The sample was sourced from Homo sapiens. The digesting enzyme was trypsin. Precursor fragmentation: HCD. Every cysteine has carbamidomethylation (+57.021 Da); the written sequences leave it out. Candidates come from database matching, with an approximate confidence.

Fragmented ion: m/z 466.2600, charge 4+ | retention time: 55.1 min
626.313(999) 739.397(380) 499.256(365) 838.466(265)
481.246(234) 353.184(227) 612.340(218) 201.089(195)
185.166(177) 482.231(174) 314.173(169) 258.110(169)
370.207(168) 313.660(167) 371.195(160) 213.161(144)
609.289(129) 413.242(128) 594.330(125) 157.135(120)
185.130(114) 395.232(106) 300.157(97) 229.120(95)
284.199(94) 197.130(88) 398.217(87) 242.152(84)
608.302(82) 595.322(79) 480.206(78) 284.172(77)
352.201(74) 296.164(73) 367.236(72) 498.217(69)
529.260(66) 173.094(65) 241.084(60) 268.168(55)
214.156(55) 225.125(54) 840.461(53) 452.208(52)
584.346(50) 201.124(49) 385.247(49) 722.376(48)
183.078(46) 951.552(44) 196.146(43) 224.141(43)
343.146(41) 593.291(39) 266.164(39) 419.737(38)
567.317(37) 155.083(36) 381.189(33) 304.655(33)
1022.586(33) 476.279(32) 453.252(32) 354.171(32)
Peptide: QIQELVEAIVLPMNHK 99%
Mods: none | Chemical formula: C83H140N22O24S | Calculated mass: 1861.0132 Da | Intensity explained: 87% | Precursor neutral mass: 1861.011 Da
Ions assigned: 284.17 [y2], 398.22 [y3], 529.26 [y4], 626.31 [y5], 313.66 [y5^2], 739.40 [y6], 838.47 [y7], 419.74 [y7^2], 951.55 [y8], 476.28 [y8^2], 1022.59 [y9], 242.15 [b2], 370.21 [b3], 499.26 [b4], 612.34 [b5], 266.16 [y2-H2O], 381.19 [y3-NH3], 609.29 [y5-NH3], 722.38 [y6-NH3], 567.32 [y10-H2O^2], 224.14 [b2-H2O], 225.13 [b2-NH3], 352.20 [b3-H2O], 353.18 [b3-NH3], 481.25 [b4-H2O], 482.23 [b4-NH3], 594.33 [b5-H2O], 214.16 [a2], 584.35 [a5], 157.14 [internal-AI-CO], 173.09 [internal-EA-CO], 183.08 [internal-EA-H2O], 185.13 [internal-AI], 185.17 [internal-LV-CO], 201.09 [internal-EA], 201.12 [internal-VE-CO], 213.16 [internal-LV], 229.12 [internal-VE], 258.11 [internal-QE], 284.20 [internal-AIV], 296.16 [internal-EAI-H2O], 300.16 [internal-VEA], 314.17 [internal-EAI], 343.15 [internal-PMN], 371.20 [internal-IQE], 413.24 [internal-LVEA], 480.21 [internal-PMNH]